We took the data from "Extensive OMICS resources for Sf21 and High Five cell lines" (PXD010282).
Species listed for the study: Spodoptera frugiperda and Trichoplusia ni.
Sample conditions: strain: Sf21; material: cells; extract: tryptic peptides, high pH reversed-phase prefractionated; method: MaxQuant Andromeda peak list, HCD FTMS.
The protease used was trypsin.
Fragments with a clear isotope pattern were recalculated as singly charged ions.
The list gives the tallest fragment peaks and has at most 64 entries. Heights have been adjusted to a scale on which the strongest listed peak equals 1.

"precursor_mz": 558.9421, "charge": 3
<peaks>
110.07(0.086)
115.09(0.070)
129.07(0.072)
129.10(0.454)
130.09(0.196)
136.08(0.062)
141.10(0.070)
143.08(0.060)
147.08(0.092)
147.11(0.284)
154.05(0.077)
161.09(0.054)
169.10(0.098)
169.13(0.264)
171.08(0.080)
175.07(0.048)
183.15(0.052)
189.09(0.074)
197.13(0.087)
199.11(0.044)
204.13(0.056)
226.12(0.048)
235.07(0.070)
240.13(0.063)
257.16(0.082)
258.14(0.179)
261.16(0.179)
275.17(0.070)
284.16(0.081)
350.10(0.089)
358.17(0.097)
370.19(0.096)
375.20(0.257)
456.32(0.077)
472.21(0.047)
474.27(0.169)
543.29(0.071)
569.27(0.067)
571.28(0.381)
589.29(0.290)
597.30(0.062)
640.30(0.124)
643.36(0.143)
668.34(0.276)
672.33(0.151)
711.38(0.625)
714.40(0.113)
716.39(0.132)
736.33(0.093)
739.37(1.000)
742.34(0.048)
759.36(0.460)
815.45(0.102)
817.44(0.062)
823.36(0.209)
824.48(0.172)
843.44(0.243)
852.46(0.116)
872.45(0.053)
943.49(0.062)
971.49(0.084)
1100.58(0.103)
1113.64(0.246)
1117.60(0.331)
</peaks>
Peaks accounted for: 739.37 [b7+], 711.38 [a7+], 759.36 [y8-CH4SO+], 129.10 [a2+], 571.28 [b5+], 589.29 [y6+], 147.11 [y1+], 668.34 [b6+], 375.20 [y4+], 823.36 [y8+], 130.09 [y1-NH3+], 261.16 [y3+], 474.27 [y5+], 672.33 [y7-CH4SO+], 852.46 [b8+], 169.10 [int(PA)], 358.17 [y4-NH3+], 370.19 [b7++], 736.33 [y7+], 350.10 [int(SM[Oxidation]D)], 543.29 [a5+], 235.07 [int(SM[Oxidation])], 141.10 [int(PA-CO)], 204.13 [y2+], 872.45 [y9-CH4SO+], 472.21 [int(GREE)]
Best hit: VGREEPAISM[Oxidation]DVNGGK
Certainty: almost certain, 99%
Chemical formula: C68H115N21O26S
Theoretical neutral mass: 1673.8043 Da
Precursor error: +0.1 ppm
Matched intensity: 60%